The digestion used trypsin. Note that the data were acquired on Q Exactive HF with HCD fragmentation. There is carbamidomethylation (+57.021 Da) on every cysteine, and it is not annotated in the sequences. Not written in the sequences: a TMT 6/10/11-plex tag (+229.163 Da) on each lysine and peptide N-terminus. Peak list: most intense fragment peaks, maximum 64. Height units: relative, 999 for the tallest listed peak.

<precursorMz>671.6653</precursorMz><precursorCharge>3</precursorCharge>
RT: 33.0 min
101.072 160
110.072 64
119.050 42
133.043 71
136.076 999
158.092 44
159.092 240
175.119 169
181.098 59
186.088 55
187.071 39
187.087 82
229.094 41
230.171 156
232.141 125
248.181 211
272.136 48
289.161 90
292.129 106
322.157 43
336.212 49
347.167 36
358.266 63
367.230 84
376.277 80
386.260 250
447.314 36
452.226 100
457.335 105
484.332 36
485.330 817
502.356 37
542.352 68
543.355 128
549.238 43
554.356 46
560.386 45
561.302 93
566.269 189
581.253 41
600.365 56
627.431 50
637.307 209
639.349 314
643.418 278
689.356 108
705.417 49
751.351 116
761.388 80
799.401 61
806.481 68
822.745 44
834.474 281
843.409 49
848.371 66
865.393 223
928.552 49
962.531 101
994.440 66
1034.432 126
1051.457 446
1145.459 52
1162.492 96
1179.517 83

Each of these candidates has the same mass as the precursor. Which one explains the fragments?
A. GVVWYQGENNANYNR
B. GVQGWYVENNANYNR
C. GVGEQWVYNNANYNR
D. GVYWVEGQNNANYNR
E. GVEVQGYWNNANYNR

Answer: A
Tally of matched b and y ions: 14 for A, 9 for B, 8 for C, 10 for D and 10 for E.

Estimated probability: 0.99
Fragment ions:
imm Q 101.07
imm Y 136.08
y1-NH3 158.09
imm W 159.09
y1 175.12
QG internal 186.09
GE internal 187.07
NN internal 229.09
cleaved tag 230.17
y2-NH3 272.14
y2 289.16
YQ internal 292.13
a2 358.27
b2 386.26
y3 452.23
a3 457.34
b3 485.33
y4-NH3 549.24
y4 566.27
y10-H2O 2+ 581.25
y5 637.31
y6 751.35
a5 806.48
b5 834.47
y7-NH3 848.37
y7 865.39
b6 962.53
y8 994.44
y9-NH3 1034.43
y9 1051.46
y10-NH3 1162.49
y10 1179.52